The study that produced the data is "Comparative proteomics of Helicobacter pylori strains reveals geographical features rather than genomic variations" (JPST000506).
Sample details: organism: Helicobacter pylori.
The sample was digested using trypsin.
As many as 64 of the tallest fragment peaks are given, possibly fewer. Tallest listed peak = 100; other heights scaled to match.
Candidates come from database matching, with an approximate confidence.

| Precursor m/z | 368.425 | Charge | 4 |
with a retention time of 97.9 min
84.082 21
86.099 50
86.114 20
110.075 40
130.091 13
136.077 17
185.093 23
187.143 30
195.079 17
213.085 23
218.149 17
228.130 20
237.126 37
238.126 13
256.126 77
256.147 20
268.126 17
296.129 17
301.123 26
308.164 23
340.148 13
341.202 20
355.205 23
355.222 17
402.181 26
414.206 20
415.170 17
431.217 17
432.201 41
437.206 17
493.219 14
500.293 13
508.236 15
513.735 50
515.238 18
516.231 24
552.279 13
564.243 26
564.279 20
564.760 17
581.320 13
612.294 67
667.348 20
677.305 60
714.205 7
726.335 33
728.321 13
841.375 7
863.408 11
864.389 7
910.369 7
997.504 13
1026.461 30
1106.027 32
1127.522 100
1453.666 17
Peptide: ETITYHNPC(+57.02)HAK
Reliability: 99%
Runners-up: n/a
Modifications: carbamidomethylation on C9 | Molecular formula: C63H95N19O20S | Calculated mass: 1469.6721 Da | Bonds covered: 9 of 11 | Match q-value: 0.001 | Observed mass: 1469.671 Da
Peaks accounted for: 84.082 imm K-NH3, 86.099 imm L/I, 136.077 imm Y, 213.085 b2-H2O+, 218.149 y2+, 355.205 y3+, 402.181 internal-TYH, 414.206 y10+++, 432.201 y7++, 513.735 y8++, 515.238 y4+, 612.294 y5+, 726.335 y6+, 841.375 b7-H2O+, 863.408 y7+, 1026.461 y8+, 1127.522 y9+